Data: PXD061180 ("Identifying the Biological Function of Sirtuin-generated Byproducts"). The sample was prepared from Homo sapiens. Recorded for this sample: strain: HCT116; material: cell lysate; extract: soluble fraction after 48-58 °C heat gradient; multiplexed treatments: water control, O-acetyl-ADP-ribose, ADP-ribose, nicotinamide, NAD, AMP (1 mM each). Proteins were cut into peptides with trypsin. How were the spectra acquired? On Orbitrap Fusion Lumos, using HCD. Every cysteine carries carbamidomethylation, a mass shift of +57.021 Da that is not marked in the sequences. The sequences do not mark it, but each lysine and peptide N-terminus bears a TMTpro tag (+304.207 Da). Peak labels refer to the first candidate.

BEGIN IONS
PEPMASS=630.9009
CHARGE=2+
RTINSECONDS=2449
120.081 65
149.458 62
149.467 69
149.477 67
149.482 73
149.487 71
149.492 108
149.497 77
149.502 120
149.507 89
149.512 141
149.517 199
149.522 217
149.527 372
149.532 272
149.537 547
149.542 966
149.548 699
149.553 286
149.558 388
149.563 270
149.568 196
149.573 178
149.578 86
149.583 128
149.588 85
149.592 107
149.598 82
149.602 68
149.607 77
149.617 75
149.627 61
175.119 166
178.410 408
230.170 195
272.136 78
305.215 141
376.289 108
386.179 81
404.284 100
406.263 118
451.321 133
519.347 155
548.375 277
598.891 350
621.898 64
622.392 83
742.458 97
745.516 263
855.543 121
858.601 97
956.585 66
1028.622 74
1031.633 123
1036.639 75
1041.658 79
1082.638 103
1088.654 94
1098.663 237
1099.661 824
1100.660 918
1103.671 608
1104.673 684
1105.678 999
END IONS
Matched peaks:
y1+ 175.119
y6+ 742.458
y7+ 855.543
b1+ 406.263
b2+ 519.347
b4+ 745.516
b5+ 858.601
y2-NH3+ 272.136
y3-NH3+ 386.179
p-H2O++ 621.898
p-NH3++ 622.392
intact tag 305.215
Suggested sequence: TIIILNNR
Match confidence: 80%
Not ruled out: anything else (20%)
Observed mass: 1259.787 Da